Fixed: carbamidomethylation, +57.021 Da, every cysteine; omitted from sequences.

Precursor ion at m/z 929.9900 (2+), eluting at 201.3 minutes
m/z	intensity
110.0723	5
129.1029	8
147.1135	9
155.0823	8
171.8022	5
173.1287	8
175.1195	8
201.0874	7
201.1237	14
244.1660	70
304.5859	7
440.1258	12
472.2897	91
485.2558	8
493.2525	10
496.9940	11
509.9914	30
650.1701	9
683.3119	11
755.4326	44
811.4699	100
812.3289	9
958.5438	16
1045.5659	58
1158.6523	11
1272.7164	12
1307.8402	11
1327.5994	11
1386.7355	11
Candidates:
1) SLAEANNLSFPLEPLSR selected as M+1 | 0.90
PTMs: none
Formula: C82H132N22O27
Theoretical neutral mass: 1856.9632 Da
Explained intensity: 68%
Bond coverage: 9 of 16
Taxon: Homo sapiens
Stretches of unproven order: S1-L2, A3-A5, P11-E13, P14-S16
Peak identities:
173.13	a2
175.12	y1
201.09	int(AE)
201.12	b2
244.17	a3
472.29	y4
683.31	b7-NH3
811.47	y7
958.54	y8
1045.57	y9
1158.65	y10
1272.72	y11
1386.74	y12

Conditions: Sample species: Homo sapiens. Experimental condition: strain: HEK293T; material: cells; method: Q Exactive, data-dependent MS/MS. Digestion enzyme: trypsin. Fragmentation mode: HCD.